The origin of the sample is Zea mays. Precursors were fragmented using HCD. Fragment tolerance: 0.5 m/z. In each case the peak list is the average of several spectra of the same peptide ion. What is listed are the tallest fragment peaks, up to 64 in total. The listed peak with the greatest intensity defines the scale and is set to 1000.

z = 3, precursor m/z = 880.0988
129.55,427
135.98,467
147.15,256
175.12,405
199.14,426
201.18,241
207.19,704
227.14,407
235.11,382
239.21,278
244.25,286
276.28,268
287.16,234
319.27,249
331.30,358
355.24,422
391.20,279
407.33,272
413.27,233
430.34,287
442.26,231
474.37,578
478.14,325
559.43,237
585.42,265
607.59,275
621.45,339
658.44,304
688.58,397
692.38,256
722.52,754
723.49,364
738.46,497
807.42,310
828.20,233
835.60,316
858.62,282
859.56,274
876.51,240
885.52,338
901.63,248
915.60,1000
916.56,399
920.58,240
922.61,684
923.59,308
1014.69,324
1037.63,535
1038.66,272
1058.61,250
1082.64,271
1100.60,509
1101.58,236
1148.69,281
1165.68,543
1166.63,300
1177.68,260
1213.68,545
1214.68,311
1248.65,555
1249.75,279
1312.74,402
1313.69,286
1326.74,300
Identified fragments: 175.12 -> y(1) | 207.19 -> b(4) 2+ | 239.21 -> b(2) | 287.16 -> y(2)-NH3 | 413.27 -> b(4) | 474.37 -> y(4) | 607.59 -> b(11) 2+ | 621.45 -> y(5) | 722.52 -> y(6) | 723.49 -> y(6) iso1 | 738.46 -> b(7) | 835.60 -> y(7) | 885.52 -> b(8) | 922.61 -> y(8) | 923.59 -> y(8) iso1 | 1037.63 -> y(9) | 1038.66 -> y(9) iso1 | 1082.64 -> b(10)-H2O | 1100.60 -> b(10) | 1101.58 -> b(10) iso1 | 1165.68 -> y(10) | 1166.63 -> y(10) iso1 | 1213.68 -> b(11) | 1214.68 -> b(11) iso1 | 1312.74 -> y(11) | 1313.69 -> y(11) iso1 | 1326.74 -> b(12)
Suggested sequence: THSSPLDFSQLIM[+15.9949]QDSITFGLER
Match confidence: 99%
Elemental formula: C115H180N30O39S | Theoretical neutral mass: 2637.2745 Da | Cleavages seen: 15 of 22